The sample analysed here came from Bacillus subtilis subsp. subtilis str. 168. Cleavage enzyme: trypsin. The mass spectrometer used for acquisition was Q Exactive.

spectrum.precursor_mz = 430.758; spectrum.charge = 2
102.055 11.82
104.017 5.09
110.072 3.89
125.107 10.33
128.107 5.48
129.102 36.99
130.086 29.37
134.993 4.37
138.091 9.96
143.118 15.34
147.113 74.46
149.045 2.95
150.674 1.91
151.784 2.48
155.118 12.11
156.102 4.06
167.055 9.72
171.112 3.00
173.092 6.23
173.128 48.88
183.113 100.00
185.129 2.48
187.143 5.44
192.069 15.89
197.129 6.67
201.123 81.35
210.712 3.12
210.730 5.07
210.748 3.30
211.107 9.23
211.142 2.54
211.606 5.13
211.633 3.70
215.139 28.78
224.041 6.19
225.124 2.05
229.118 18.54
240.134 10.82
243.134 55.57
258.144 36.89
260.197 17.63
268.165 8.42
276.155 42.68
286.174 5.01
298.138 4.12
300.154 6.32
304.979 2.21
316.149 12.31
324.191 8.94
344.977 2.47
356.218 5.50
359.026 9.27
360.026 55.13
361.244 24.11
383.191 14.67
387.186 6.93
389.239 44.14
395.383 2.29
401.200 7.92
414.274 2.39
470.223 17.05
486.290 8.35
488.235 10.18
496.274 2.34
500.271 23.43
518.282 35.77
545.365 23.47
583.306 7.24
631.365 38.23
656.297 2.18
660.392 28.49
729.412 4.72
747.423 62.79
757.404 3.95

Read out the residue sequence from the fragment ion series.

The precursor's neutral mass is 859.501 Da, given m/z 430.758 and charge 2+.

From a start of water plus a proton (19.018), the y ions read from the C-terminal end:
y1 147.113: +128.095 = K
y2 260.197: +113.084 = L/I
y3 361.244: +101.047 = T
y5 545.365: +184.121 = a gap that could be A + L/I
y6 660.392: +115.027 = D
y7 747.423: +87.031 = S
Intact peptide (MH+) less the final y ion: 113.09 = L/I

b-ion ladder, read starting at the N-terminus, from a single proton (1.007):
b2 201.123: +200.116 = a gap that could be L/I + S, or T + V
b3 316.149: +115.026 = D
b5 500.271: +184.122 = a gap that could be A + L/I
Last b ion to MH+ minus water: 342.23 = residues left unassigned

These singly charged ions give only part of the sequence: LSD[184.122]TLK. Each L may be isoleucine.

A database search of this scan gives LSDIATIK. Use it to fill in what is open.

184.122 Da is IA, whose residues add up to 184.121.
Total: 859.501 Da calculated, 859.501 Da from the precursor.

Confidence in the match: 0.99
Assignments: 147.113 y1, 260.197 y2, 361.244 y3, 545.365 y5, 660.392 y6, 747.423 y7, 201.123 b2, 316.149 b3, 500.271 b5, 129.102 y1-H2O, 130.086 y1-NH3, 414.274 y4-H2O, 729.412 y7-H2O, 183.113 b2-H2O, 298.138 b3-H2O, 583.306 b6-H2O, 173.128 a2, 173.092 internal-AT, 185.129 internal-IA, 187.143 internal-TI-CO, 197.129 internal-TI-H2O, 215.139 internal-TI, 229.118 internal-DI, 268.165 internal-IAT-H2O, 286.174 internal-IAT, 300.154 internal-DIA, 387.186 internal-SDIA, 401.200 internal-DIAT